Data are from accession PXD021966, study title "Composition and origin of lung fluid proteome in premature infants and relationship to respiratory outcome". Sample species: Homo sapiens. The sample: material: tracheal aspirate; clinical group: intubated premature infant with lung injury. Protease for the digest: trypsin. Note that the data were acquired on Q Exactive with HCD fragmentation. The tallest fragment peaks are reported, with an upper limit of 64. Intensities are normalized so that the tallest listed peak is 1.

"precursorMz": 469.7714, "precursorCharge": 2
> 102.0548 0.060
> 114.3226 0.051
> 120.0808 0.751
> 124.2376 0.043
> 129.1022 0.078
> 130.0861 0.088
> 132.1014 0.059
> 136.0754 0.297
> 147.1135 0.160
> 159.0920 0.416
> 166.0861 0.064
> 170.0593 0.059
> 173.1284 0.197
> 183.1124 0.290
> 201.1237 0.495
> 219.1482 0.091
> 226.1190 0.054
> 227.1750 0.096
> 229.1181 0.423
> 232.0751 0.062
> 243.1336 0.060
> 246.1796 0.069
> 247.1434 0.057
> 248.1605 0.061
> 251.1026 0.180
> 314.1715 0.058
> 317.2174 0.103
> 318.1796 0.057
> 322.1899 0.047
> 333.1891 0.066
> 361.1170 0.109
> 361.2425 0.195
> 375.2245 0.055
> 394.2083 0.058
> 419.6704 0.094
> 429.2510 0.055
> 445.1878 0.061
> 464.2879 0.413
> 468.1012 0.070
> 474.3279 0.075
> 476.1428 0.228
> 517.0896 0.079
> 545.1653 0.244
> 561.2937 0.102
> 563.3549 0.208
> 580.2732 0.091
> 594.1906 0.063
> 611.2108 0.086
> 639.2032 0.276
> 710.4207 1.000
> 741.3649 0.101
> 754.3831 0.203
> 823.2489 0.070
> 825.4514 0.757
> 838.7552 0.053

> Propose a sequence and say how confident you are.
LDFVFAVK (prob. 99%)

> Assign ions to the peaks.
120.08 immonium F
129.10 y1-H2O
130.09 y1-NH3
147.11 y1
201.12 a2
219.15 int. FV-CO
229.12 b2
246.18 y2
247.14 int. FV
317.22 y3
318.18 int. VFA
464.29 y4
563.35 y5
710.42 y6
825.45 y7

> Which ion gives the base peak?
m/z 710.4207 is assigned as y6, that is, the last 6 residues (FVFAVK), charge 1+.

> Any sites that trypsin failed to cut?
No missed sites.